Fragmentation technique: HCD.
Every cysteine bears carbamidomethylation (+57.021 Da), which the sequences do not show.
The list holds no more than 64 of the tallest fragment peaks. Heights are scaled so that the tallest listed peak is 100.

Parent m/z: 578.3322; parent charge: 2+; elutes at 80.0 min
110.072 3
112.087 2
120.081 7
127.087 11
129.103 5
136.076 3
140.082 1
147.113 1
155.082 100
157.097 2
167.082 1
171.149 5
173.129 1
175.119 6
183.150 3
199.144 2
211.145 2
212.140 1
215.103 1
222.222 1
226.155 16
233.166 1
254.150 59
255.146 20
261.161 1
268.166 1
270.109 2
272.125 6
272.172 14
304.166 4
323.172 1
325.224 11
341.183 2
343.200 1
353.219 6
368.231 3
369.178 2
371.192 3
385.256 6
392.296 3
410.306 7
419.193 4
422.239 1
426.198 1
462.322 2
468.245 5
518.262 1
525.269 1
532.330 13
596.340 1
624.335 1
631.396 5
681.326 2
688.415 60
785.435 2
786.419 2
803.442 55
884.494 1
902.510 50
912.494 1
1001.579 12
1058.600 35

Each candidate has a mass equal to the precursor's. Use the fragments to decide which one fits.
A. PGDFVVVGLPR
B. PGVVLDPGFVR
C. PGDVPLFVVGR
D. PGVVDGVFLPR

Answer: D

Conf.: very high
Ion assignments:
112.087: imm R-NH3
120.081: imm F
127.087: a2
129.103: internal GV-CO
155.082: b2
157.097: internal GV
171.149: internal VV-CO
175.119: y1
183.150: internal LP-CO
199.144: internal VV
211.145: internal LP
215.103: internal VD
226.155: a3
233.166: internal FL-CO
254.150: b3
255.146: y2-NH3
261.161: internal FL
272.125: internal VDG
272.172: y2
304.166: internal GVF
325.224: a4
353.219: b4
368.231: y3-NH3
371.192: internal GVVD
385.256: y3
419.193: internal DGVF
468.245: b5
525.269: b6
532.330: y4
596.340: a7
624.335: b7
631.396: y5
688.415: y6
785.435: y7-H2O
786.419: y7-NH3
803.442: y7
884.494: b9
902.510: y8
1001.579: y9
1058.600: y10